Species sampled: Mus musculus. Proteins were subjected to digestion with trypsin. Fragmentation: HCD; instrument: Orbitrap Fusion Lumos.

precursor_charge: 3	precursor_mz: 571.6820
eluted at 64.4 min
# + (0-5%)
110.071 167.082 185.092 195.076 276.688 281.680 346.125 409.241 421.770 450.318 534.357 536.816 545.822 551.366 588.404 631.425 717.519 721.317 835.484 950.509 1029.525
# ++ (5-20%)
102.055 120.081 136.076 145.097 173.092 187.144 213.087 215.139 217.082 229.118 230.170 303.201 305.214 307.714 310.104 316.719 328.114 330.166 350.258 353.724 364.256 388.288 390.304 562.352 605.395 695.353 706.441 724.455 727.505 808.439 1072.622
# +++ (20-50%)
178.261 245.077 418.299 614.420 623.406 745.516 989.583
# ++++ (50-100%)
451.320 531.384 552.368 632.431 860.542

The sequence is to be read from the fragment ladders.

From precursor m/z 571.6820 and charge 3+, the neutral mass comes to 1712.024 Da.

Stepping through the y ions from the C-terminus, beginning from water plus a proton (19.018):
y1 451.320: +432.302 = K(+304.21)
y2 552.368: +101.048 = T
y3 623.406: +71.038 = A
y4 724.455: +101.049 = T
How far from the last y ion to MH+? 988.58 = residues left unassigned

b ladder, starting at 1.007 for a proton, read from the N-terminus:
b1 418.299: +417.292 = L/I with the terminal +304.21
b2 531.384: +113.085 = L/I
b3 632.431: +101.047 = T
b4 745.516: +113.085 = L/I
b5 860.542: +115.026 = D
b6 989.583: +129.041 = E

Record: peptide (tmtpro)-IITLDETATK(tmtpro), matched; mass 1712.022 Da, calculated. Note that the steps do not separate L from I.

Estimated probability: 0.99
Matched peaks:
  552.368 y2
  632.431 b3
  531.384 b2
  451.320 y1
  860.542 b5
  418.299 b1
  745.516 b4
  614.420 b3-H2O
  623.406 y3
  989.583 b6
  245.077 int(DE)
  328.114 int(DET-H2O)
  605.395 y3-H2O
  330.166 int(TLD)
  727.505 b4-H2O
  305.214 whole tag
  102.055 immonium E
  724.455 y4
  229.118 int(LD)
  303.201 y3-H2O^2
  173.092 int(TA)
  390.304 a1
  217.082 int(DE-CO)
  215.139 int(IT)
  353.724 y4-H2O^2
  187.144 int(IT-CO)
  1072.622 b7-H2O
  706.441 y4-H2O
  145.097 int(TA-CO)
  717.519 a4
  534.357 y2-H2O
  346.125 int(DET)
  950.509 y6-H2O
  276.688 y2^2
  835.484 y5-H2O